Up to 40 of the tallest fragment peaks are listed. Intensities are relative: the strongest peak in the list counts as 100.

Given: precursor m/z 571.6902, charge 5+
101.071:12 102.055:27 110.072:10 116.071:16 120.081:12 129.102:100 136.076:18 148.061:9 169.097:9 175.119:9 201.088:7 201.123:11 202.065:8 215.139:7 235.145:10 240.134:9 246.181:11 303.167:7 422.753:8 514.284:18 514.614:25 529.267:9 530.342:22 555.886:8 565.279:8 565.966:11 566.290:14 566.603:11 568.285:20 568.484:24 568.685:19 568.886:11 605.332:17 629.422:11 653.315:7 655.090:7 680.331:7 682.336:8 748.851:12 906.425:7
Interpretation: KVQHEM[Oxidation]EEAQERADIAESQVNKLR (0.60)
Peak identities: {"imm. Q": 101.071, "imm. E": 102.055, "imm. H": 110.072, "y1": 175.119, "y7++": 422.753, "y9-NH3++": 514.284, "y4": 530.342, "prec-NH3^5": 568.285, "prec-NH3^5 isotope": 568.484, "prec-NH3^5 2nd isotope": 568.685, "prec-NH3^5 3rd isotope": 568.886, "y5": 629.422}

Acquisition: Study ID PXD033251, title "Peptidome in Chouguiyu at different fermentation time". The biological source of the sample is Siniperca chuatsi. Fish homogenised in 0.01 M HCl, ethanol precipitation of protein, desalting, lyophilisation, Oasis HLB and MCX cleanup; Easy-nLC 1200 C18 90 min gradient, Q Exactive HF-X positive mode, m/z 350-1500, data-dependent top-20 MS/MS. Recorded for this sample: material: fermented fish (Chouguiyu); treatment: spontaneous fermentation; time: 8 days fermentation; extract: peptide extract (0.01 M HCl, ethanol deproteinised). Was there a digestion step? No, the peptides were measured without protease treatment. The method of fragmentation was HCD.